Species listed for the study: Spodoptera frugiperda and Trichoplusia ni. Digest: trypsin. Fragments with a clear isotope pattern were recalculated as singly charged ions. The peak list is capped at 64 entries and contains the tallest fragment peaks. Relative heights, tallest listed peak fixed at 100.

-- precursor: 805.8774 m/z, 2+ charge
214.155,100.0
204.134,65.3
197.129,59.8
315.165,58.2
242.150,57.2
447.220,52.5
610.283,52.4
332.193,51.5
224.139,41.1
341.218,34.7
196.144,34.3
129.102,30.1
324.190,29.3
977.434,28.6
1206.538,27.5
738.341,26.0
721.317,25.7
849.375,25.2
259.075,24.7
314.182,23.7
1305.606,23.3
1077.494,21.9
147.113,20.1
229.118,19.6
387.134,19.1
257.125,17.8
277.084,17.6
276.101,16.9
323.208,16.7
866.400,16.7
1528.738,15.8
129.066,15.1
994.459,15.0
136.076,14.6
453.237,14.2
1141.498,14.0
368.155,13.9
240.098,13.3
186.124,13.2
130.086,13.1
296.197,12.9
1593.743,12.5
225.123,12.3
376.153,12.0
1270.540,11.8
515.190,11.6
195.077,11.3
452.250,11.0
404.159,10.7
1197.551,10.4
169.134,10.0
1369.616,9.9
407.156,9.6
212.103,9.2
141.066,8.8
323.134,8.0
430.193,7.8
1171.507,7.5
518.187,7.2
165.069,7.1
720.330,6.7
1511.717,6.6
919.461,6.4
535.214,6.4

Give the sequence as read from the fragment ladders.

The precursor at m/z 805.8774, charge 2+, has a neutral mass of 1609.740 Da.

y ions, from the C-terminus, starting at water plus a proton (19.018):
y1 147.113: +128.095 = K
y2 204.134: +57.021 = G
y3 332.193: +128.059 = Q
y4 447.220: +115.027 = D
y5 610.283: +163.063 = Y
y6 738.341: +128.058 = Q
y7 866.400: +128.059 = Q
y8 994.459: +128.059 = Q
y9 1141.498: +147.039 = M(+15.99)
y10 1270.540: +129.042 = E
y11 1369.616: +99.076 = V
Delta mass, final y ion to intact peptide (MH+): 241.13 = a gap that may be L/I + Q (this step gives no order)

b ions: N-terminus first, starting mass one proton (1.007):
b2 242.150: +241.143 = a gap that may be L/I + Q (this step gives no order)
b3 341.218: +99.068 = V

That gives {241.143}VEM(ox)QQQYDQGK; these steps do not settle the rest.

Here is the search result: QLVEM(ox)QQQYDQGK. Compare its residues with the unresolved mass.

Gap 241.143 -> QL (241.143)
Whole peptide: calculated 1609.741 Da, measured 1609.740.

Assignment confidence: very strong, 99%
Peak labels: a2 (214.16), y2 (204.13), y3-NH3 (315.17), b2 (242.15), y4 (447.22), y5 (610.28), y3 (332.19), b2-H2O (224.14), b3 (341.22), y1-H2O (129.10), b3-NH3 (324.19), y8-NH3 (977.43), y10-CH4SO (1206.54), y6 (738.34), y6-NH3 (721.32), y7-NH3 (849.38), internal-EM(ox)-H2O (259.08), y3-H2O (314.18), y11-CH4SO (1305.61), y9-CH4SO (1077.49), y1 (147.11), internal-VE (229.12), internal-QQ (257.13), internal-EM(ox) (277.08), internal-M(ox)Q (276.10), b3-H2O (323.21), y7 (866.40), y8 (994.46), immonium Y (136.08), b4-NH3 (453.24), y9 (1141.50), y2-H2O (186.12), y1-NH3 (130.09), b2-NH3 (225.12), internal-VEM(ox) (376.15), y10 (1270.54), b4-H2O (452.25), internal-M(ox)QQ (404.16), y11 (1369.62), internal-QYD (407.16), y4-NH3 (430.19), y6-H2O (720.33), internal-QQYD (535.21)